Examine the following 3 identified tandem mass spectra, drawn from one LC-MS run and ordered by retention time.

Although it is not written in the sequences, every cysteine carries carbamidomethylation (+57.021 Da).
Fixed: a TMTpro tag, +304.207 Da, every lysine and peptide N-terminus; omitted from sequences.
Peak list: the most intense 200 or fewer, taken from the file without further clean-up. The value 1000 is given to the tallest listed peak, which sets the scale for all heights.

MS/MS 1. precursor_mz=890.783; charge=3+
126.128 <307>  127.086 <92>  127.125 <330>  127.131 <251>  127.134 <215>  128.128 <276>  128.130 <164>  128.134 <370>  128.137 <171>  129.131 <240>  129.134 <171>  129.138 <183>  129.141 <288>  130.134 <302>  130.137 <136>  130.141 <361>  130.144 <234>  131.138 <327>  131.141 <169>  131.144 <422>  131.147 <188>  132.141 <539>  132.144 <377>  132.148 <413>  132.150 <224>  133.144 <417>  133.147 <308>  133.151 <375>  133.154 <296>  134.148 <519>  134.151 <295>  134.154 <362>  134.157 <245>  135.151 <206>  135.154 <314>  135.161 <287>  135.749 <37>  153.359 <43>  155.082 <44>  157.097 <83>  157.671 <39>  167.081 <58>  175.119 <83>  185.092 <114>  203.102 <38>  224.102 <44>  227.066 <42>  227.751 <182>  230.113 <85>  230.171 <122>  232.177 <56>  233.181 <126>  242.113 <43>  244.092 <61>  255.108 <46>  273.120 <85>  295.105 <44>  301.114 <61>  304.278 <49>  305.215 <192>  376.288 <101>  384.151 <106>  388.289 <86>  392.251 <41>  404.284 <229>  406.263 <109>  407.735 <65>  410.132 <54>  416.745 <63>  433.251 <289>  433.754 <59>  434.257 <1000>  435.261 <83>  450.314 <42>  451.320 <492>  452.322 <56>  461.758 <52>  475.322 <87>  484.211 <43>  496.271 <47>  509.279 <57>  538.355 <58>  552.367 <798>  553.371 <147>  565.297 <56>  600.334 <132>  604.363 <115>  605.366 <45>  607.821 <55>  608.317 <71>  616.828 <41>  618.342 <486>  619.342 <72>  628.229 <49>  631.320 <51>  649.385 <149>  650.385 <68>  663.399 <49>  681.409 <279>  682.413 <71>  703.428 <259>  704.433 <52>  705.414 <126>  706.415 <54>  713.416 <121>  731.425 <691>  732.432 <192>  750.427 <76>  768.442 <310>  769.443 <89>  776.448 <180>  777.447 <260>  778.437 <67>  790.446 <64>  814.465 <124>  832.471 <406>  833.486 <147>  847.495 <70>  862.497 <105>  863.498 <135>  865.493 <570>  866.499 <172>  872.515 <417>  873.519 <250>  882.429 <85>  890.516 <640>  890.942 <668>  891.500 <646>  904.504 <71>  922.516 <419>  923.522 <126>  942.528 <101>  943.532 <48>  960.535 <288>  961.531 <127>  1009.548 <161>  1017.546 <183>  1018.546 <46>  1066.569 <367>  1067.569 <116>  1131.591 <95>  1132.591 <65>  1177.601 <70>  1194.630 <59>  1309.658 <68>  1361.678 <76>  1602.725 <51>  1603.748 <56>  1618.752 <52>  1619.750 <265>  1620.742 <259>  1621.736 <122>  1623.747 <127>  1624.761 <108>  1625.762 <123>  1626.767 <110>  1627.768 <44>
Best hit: EPSITQGNTEDQGSGPSETK
Est. probability: 99%
Share of listed intensity explained: 73%; Order not shown by the fragments: P2-S3, T9-E10
Labelled peaks: 126.128 -> reporter ion; 127.086 -> internal GP-CO; 127.125 -> reporter ion; 127.131 -> reporter ion; 127.134 -> reporter ion; 128.128 -> reporter ion; 128.130 -> reporter ion; 128.134 -> reporter ion; 128.137 -> reporter ion; 129.131 -> reporter ion; 129.134 -> reporter ion; 129.138 -> reporter ion; 129.141 -> reporter ion; 130.134 -> reporter ion; 130.137 -> reporter ion; 130.141 -> reporter ion; 130.144 -> reporter ion; 131.138 -> reporter ion; 131.141 -> reporter ion; 131.144 -> reporter ion; 131.147 -> reporter ion; 132.141 -> reporter ion; 132.144 -> reporter ion; 132.148 -> reporter ion; 132.150 -> reporter ion; 133.144 -> reporter ion; 133.147 -> reporter ion; 133.151 -> reporter ion; 133.154 -> reporter ion; 134.148 -> reporter ion; 134.151 -> reporter ion; 134.154 -> reporter ion; 134.157 -> reporter ion; 135.151 -> reporter ion; 135.154 -> reporter ion; 135.161 -> reporter ion; 155.082 -> internal GP; 157.097 -> internal PS-CO; 167.081 -> internal PS-H2O; 185.092 -> internal PS; 224.102 -> internal SGP-H2O; 230.113 -> internal TQ; 242.113 -> internal SGP; 244.092 -> internal DQ; 255.108 -> internal GNT-H2O; 273.120 -> internal GNT; 301.114 -> internal DQG; 305.215 -> whole tag; 406.263 -> a1; 433.251 -> y5²⁺; 433.754 -> y5²⁺ iso1; 434.257 -> b1; 435.261 -> b1 iso1; 451.320 -> y1; 452.322 -> y1 iso1; 461.758 -> y6²⁺; 496.271 -> y7-H2O²⁺; 552.367 -> y2; 553.371 -> y2 iso1; 600.334 -> b3-H2O; 618.342 -> b3; 619.342 -> b3 iso1; 663.399 -> y3-H2O; 681.409 -> y3; 682.413 -> y3 iso1; 703.428 -> a4; 704.433 -> a4 iso1; 713.416 -> b4-H2O; 731.425 -> b4; 732.432 -> b4 iso1; 750.427 -> y4-H2O; 768.442 -> y4; 769.443 -> y4 iso1; 814.465 -> b5-H2O; 832.471 -> b5; 865.493 -> y5; 866.499 -> y5 iso1; 904.504 -> y6-H2O; 922.516 -> y6; 923.522 -> y6 iso1; 942.528 -> b6-H2O; 943.532 -> b6-H2O iso1; 960.535 -> b6; 961.531 -> b6 iso1; 1009.548 -> y7; 1017.546 -> b7; 1018.546 -> b7 iso1; 1066.569 -> y8; 1067.569 -> y8 iso1; 1131.591 -> b8; 1132.591 -> b8 iso1; 1177.601 -> y9-NH3; 1194.630 -> y9; 1309.658 -> y10; 1361.678 -> b10

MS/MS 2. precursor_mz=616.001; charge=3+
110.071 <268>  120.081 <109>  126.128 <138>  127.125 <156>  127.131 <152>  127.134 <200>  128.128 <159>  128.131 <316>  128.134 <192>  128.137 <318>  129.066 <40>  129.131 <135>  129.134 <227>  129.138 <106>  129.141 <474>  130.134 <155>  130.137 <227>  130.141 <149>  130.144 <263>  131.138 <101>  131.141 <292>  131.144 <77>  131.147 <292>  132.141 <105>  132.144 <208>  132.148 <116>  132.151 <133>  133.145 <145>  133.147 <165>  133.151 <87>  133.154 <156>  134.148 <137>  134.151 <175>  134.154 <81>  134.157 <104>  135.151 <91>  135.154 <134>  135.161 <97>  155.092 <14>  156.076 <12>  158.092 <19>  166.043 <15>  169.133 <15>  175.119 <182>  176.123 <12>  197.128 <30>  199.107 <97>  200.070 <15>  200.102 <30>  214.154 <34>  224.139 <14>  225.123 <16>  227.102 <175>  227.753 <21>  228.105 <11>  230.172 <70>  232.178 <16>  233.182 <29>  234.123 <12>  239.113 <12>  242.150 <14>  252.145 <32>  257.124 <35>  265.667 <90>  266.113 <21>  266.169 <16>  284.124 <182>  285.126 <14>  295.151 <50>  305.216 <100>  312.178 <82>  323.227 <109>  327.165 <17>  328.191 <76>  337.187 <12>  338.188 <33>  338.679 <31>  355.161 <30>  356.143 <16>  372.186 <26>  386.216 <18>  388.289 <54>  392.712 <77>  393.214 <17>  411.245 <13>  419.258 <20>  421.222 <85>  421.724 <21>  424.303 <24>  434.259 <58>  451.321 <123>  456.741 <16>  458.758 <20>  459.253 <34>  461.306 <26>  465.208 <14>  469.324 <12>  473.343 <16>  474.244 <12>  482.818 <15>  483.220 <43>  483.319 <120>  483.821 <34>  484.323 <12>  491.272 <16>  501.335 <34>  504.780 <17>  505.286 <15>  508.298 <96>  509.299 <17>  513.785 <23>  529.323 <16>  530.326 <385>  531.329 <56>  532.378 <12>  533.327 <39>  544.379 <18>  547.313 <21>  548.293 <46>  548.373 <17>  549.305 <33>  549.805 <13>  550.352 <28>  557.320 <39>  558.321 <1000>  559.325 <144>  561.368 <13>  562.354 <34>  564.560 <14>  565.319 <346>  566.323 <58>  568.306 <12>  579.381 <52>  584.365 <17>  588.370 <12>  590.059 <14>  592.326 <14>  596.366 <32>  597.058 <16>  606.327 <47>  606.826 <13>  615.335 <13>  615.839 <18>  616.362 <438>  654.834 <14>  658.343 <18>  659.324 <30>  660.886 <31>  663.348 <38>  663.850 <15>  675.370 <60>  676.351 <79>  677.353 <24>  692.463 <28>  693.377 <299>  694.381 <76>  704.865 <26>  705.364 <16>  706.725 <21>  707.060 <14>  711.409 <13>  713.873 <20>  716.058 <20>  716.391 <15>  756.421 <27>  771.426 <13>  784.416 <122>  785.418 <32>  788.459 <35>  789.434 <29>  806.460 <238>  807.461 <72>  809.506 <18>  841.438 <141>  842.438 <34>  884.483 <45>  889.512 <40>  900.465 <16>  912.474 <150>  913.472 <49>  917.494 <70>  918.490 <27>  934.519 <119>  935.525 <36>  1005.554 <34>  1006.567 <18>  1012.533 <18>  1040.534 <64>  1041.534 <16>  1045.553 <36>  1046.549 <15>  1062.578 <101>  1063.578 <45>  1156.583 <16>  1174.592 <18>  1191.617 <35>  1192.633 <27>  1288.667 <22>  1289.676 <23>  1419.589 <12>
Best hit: D(-h2o)GVPEGAQLQGPVHR
Est. probability: 85%
Share of listed intensity explained: 79%; Order not shown by the fragments: D1-G2
Labelled peaks: 110.071 -> H immonium; 126.128 -> reporter ion; 127.125 -> reporter ion; 127.131 -> reporter ion; 127.134 -> reporter ion; 128.128 -> reporter ion; 128.131 -> reporter ion; 128.134 -> reporter ion; 128.137 -> reporter ion; 129.066 -> internal GA; 129.131 -> reporter ion; 129.134 -> reporter ion; 129.138 -> reporter ion; 129.141 -> reporter ion; 130.134 -> reporter ion; 130.137 -> reporter ion; 130.141 -> reporter ion; 130.144 -> reporter ion; 131.138 -> reporter ion; 131.141 -> reporter ion; 131.144 -> reporter ion; 131.147 -> reporter ion; 132.141 -> reporter ion; 132.144 -> reporter ion; 132.148 -> reporter ion; 132.151 -> reporter ion; 133.145 -> reporter ion; 133.147 -> reporter ion; 133.151 -> reporter ion; 133.154 -> reporter ion; 134.148 -> reporter ion; 134.151 -> reporter ion; 134.154 -> reporter ion; 134.157 -> reporter ion; 135.151 -> reporter ion; 135.154 -> reporter ion; 135.161 -> reporter ion; 158.092 -> y1-NH3; 169.133 -> internal VP-CO; 175.119 -> y1; 176.123 -> y1 iso1; 197.128 -> internal VP; 199.107 -> internal PE-CO; 200.102 -> internal AQ; 214.154 -> internal QL-CO; 227.102 -> internal PE; 228.105 -> internal PE iso1; 242.150 -> internal QL; 257.124 -> internal GAQ; 266.113 -> internal PEG-H2O; 284.124 -> internal PEG; 285.126 -> internal PEG iso1; 295.151 -> y2-NH3; 305.216 -> whole tag; 312.178 -> y2; 338.679 -> y6-NH3²⁺; 355.161 -> internal PEGA; 411.245 -> y3; 459.253 -> b2; 483.220 -> internal PEGAQ; 491.272 -> y4-NH3; 508.298 -> y4; 509.299 -> y4 iso1; 530.326 -> a3; 531.329 -> a3 iso1; 548.293 -> y5-NH3; 558.321 -> b3; 559.325 -> b3 iso1; 565.319 -> y5; 566.323 -> y5 iso1; 676.351 -> y6-NH3; 677.353 -> y6-NH3 iso1; 693.377 -> y6; 694.381 -> y6 iso1; 713.873 -> y14-H2O²⁺; 756.421 -> a5; 784.416 -> b5; 785.418 -> b5 iso1; 789.434 -> y7-NH3; 806.460 -> y7; 807.461 -> y7 iso1; 841.438 -> b6; 842.438 -> b6 iso1; 884.483 -> a7; 912.474 -> b7; 913.472 -> b7 iso1; 917.494 -> y8-NH3; 918.490 -> y8-NH3 iso1; 934.519 -> y8; 935.525 -> y8 iso1; 1005.554 -> y9; 1012.533 -> a8; 1040.534 -> b8; 1041.534 -> b8 iso1; 1045.553 -> y10-NH3; 1046.549 -> y10-NH3 iso1; 1062.578 -> y10; 1063.578 -> y10 iso1; 1174.592 -> y11-NH3; 1191.617 -> y11; 1288.667 -> y12; 1289.676 -> y12 iso1

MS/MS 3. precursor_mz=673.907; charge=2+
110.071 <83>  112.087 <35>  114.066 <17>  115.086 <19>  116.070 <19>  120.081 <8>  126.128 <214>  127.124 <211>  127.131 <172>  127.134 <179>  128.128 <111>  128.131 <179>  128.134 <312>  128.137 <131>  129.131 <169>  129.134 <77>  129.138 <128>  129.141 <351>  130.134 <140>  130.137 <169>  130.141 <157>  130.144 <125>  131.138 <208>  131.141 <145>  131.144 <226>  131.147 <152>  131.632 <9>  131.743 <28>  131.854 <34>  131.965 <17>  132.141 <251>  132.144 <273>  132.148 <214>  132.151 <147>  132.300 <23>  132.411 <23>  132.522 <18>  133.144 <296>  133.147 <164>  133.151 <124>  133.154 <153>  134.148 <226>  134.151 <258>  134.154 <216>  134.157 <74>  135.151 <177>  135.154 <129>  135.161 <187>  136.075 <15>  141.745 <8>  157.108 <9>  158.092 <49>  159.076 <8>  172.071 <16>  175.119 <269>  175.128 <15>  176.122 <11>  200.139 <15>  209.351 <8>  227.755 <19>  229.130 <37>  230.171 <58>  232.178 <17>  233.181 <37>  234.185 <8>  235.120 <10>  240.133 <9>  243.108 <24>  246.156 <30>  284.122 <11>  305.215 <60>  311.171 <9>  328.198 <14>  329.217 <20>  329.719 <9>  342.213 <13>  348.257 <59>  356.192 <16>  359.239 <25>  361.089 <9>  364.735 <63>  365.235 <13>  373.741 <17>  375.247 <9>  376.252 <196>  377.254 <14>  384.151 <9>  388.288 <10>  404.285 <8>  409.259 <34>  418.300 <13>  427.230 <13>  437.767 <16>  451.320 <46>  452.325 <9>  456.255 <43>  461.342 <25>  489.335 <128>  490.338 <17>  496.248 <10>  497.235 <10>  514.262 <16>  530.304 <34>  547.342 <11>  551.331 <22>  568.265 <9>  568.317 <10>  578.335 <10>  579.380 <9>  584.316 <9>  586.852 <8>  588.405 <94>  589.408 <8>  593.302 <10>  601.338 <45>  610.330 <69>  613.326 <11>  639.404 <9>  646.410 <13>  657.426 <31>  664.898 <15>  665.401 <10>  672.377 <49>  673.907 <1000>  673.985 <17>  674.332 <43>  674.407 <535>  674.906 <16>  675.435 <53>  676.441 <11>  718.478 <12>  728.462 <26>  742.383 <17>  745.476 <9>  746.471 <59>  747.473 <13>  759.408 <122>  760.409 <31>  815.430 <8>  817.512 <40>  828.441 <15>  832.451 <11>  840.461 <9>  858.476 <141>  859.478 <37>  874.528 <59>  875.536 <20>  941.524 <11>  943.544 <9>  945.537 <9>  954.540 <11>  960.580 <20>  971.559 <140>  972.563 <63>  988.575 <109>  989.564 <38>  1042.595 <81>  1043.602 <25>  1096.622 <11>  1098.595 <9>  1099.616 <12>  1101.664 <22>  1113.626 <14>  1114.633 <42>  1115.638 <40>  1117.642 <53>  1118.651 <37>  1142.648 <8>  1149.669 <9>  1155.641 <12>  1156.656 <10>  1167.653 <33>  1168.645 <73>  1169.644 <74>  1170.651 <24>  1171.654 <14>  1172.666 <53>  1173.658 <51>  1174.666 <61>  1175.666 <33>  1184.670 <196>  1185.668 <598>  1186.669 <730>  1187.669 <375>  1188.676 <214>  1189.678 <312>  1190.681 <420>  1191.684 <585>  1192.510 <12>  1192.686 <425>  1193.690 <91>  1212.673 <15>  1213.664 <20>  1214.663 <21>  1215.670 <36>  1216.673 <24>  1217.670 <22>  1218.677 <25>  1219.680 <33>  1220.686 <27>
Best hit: AIVSAAGNIAR
Est. probability: 99%
Share of listed intensity explained: 62%; Order not shown by the fragments: S4-A5
Labelled peaks: 112.087 -> R-NH3 immonium; 126.128 -> reporter ion; 127.124 -> reporter ion; 127.131 -> reporter ion; 127.134 -> reporter ion; 128.128 -> reporter ion; 128.131 -> reporter ion; 128.134 -> reporter ion; 128.137 -> reporter ion; 129.131 -> reporter ion; 129.134 -> reporter ion; 129.138 -> reporter ion; 129.141 -> reporter ion; 130.134 -> reporter ion; 130.137 -> reporter ion; 130.141 -> reporter ion; 130.144 -> reporter ion; 131.138 -> reporter ion; 131.141 -> reporter ion; 131.144 -> reporter ion; 131.147 -> reporter ion; 132.141 -> reporter ion; 132.144 -> reporter ion; 132.148 -> reporter ion; 132.151 -> reporter ion; 133.144 -> reporter ion; 133.147 -> reporter ion; 133.151 -> reporter ion; 133.154 -> reporter ion; 134.148 -> reporter ion; 134.151 -> reporter ion; 134.154 -> reporter ion; 134.157 -> reporter ion; 135.151 -> reporter ion; 135.154 -> reporter ion; 135.161 -> reporter ion; 157.108 -> y1-H2O; 158.092 -> y1-NH3; 175.119 -> y1; 176.122 -> y1 iso1; 229.130 -> y2-NH3; 243.108 -> internal AGN; 246.156 -> y2; 305.215 -> whole tag; 342.213 -> y3-NH3; 348.257 -> a1; 356.192 -> internal AGNI; 359.239 -> y3; 376.252 -> b1; 377.254 -> b1 iso1; 456.255 -> y4-NH3; 461.342 -> a2; 489.335 -> b2; 490.338 -> b2 iso1; 530.304 -> y5; 584.316 -> y6-NH3; 588.405 -> b3; 589.408 -> b3 iso1; 601.338 -> y6; 657.426 -> b4-H2O; 664.898 -> precursor-H2O²⁺; 665.401 -> precursor-H2O²⁺ iso1; 673.907 -> precursor²⁺; 674.407 -> precursor²⁺ iso1; 674.906 -> precursor²⁺ iso2; 718.478 -> a5; 728.462 -> b5-H2O; 742.383 -> y8-NH3; 746.471 -> b5; 747.473 -> b5 iso1; 759.408 -> y8; 760.409 -> y8 iso1; 817.512 -> b6; 840.461 -> y9-H2O; 858.476 -> y9; 859.478 -> y9 iso1; 874.528 -> b7; 875.536 -> b7 iso1; 954.540 -> y10-NH3; 960.580 -> a8; 971.559 -> y10; 972.563 -> y10 iso1; 988.575 -> b8; 1101.664 -> b9

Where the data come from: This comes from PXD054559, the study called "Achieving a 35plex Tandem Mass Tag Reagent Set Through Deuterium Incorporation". The sample analysed here came from Homo sapiens. The sample: material: cells. The sample was digested using trypsin. For these spectra the fragmentation method was HCD.